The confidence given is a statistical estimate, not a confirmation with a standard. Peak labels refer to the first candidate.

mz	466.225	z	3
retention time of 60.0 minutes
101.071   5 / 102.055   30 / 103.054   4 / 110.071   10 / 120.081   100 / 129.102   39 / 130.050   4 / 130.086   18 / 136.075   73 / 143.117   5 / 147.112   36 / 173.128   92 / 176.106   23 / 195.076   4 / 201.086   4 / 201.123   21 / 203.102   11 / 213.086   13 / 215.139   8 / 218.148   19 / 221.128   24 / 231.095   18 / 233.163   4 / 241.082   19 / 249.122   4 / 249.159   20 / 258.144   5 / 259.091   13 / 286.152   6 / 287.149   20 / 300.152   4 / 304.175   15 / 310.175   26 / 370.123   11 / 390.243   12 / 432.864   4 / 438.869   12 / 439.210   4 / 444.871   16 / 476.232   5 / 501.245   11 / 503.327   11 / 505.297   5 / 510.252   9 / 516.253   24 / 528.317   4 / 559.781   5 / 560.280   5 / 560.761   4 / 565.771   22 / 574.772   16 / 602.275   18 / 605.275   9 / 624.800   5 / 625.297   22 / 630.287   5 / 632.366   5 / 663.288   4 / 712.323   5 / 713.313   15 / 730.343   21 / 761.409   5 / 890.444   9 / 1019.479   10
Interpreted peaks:
147.112 → y1
390.243 → y3
503.327 → y4
632.366 → y5
761.409 → y6
890.444 → y7
1019.479 → y8
510.252 → y8²⁺
574.772 → y9²⁺
625.297 → y10²⁺
249.122 → b2
129.102 → y1-H2O
130.086 → y1-NH3
501.245 → y8-H2O²⁺
565.771 → y9-H2O²⁺
221.128 → a2
102.055 → immonium E
120.081 → immonium F
First choice: FTEEEEQ[Deamidated]LSRK (0.99)
Modified residues: deamidation on Q7; Calculated monoisotopic mass: 1395.6518 Da; Share of listed intensity explained: 38%; Neutral mass: 1395.653 Da

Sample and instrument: The specimen is from Homo sapiens. The sample: material: colorectal tissue, microdissected cells (FFPE); clinical group: normal mucosa. Enzyme: trypsin. Acquired with HCD fragmentation.